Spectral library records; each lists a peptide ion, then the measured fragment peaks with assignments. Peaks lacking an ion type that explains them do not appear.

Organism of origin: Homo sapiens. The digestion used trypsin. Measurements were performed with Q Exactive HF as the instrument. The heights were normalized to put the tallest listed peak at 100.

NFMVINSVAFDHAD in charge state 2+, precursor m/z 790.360
104.054 ... 23 imm(M)
110.072 ... 53 imm(H)
120.081 ... 68 imm(F)
234.124 ... 100 a2
262.119 ... 86 b2
342.142 ... 23 y3
393.158 ... 99 b3
457.166 ... 14 y4
604.231 ... 15 y5
675.273 ... 18 y6
702.333 ... 17 b6-NH3
975.420 ... 21 y9
Estimated confidence: confident, 99%